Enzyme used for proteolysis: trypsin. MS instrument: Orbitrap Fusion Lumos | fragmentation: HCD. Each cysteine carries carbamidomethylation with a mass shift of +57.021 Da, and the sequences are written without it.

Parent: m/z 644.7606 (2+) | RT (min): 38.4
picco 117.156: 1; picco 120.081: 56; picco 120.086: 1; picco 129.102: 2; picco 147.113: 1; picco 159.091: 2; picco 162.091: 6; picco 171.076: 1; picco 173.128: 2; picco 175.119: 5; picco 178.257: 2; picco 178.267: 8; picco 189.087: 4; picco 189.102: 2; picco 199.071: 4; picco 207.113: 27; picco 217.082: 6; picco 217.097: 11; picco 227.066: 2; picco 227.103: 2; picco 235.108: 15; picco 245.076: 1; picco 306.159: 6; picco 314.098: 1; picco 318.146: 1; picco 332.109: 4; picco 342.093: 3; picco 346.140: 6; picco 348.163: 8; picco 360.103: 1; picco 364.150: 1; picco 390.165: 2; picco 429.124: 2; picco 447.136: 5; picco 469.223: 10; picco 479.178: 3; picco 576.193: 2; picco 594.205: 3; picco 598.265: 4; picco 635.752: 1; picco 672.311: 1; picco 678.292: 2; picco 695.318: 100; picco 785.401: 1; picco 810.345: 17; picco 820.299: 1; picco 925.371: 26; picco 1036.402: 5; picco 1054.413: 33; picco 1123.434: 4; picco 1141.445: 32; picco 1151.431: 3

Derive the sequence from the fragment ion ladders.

The neutral mass is 1287.507 Da for the 2+ precursor at m/z 644.7606.

y ions in order from the C-terminus, measured from water plus a proton (19.018):
y1 175.119: +156.101 = R
y2 306.159: +131.040 = M
y3 469.223: +163.064 = Y
y4 598.265: +129.042 = E
y5 695.318: +97.053 = P
y6 810.345: +115.027 = D
y7 925.371: +115.026 = D
y8 1054.413: +129.042 = E
y9 1141.445: +87.032 = S
From the final y ion to the whole peptide (MH+): 147.07 = F

Series: b; read from: N-terminus; start: a proton (1.007):
b2 235.108: +234.101 = a gap (could be A + Y, or F + S, or H + P, in either order)
b3 364.150: +129.042 = E
b4 479.178: +115.028 = D
b5 594.205: +115.027 = D
b7 820.299: +226.094 = a gap (could be E + P, in either order)
Last b ion to MH+ minus water: 450.20 = residues left unassigned

Sequence matched: FSEDDPEYMR (theoretical mass 1287.508 Da).

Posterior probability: 0.99
Explained peaks: 120.081 Imm-F, 175.119 y1, 189.087 SE-CO internal, 199.071 SE-H2O internal, 207.113 a2, 217.082 SE internal, 217.097 b2-H2O, 227.066 ED-H2O internal, 227.103 PE internal, 235.108 b2, 245.076 ED internal, 306.159 y2, 314.098 SED-H2O internal, 332.109 SED internal, 342.093 EDD-H2O internal, 346.140 b3-H2O, 348.163 y5++, 360.103 EDD internal, 364.150 b3, 390.165 PEY internal, 447.136 SEDD internal, 469.223 y3, 479.178 b4, 576.193 b5-H2O, 594.205 b5, 598.265 y4, 635.752 parent-H2O++, 678.292 y5-NH3, 695.318 y5, 810.345 y6, 820.299 b7, 925.371 y7, 1036.402 y8-H2O, 1054.413 y8, 1123.434 y9-H2O, 1141.445 y9